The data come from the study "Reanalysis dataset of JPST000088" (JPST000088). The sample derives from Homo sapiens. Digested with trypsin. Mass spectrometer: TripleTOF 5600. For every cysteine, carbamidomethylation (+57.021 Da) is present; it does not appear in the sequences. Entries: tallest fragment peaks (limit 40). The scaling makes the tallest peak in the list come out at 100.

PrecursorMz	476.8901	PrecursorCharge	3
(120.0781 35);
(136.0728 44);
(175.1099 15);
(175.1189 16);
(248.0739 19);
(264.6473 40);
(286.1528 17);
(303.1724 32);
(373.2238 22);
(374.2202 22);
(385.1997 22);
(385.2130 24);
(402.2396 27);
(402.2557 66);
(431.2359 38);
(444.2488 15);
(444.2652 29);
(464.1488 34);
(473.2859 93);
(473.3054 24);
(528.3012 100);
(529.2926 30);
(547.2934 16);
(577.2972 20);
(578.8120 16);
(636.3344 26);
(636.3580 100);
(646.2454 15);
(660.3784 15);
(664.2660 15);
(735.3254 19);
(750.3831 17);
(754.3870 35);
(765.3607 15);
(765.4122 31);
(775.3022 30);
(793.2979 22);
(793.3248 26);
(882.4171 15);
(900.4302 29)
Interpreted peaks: 136.07: immonium Y | 175.12: y1 | 248.07: b2 | 286.15: y2-NH3 | 303.17: y2 | 385.21: y3-NH3 | 402.24: y3 | 464.15: b4 | 473.29: y4 | 636.36: y5 | 646.25: b6-H2O | 664.27: b6 | 775.30: b7-H2O | 793.30: b7
Interpretation: SCTDVTEYAVQR
Assignment confidence: confident
Chemical formula: C58H93N17O23S; Theoretical neutral mass: 1427.6351 Da; Precursor error: +9.4 ppm; Matched intensity: 40%; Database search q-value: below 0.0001; Protein match: TRIO and F-actin-binding protein (TRIOBP, Q9H2D6); Residues: 1841-1852; Stretches of unproven order: S1-C2, T3-D4, V5-T6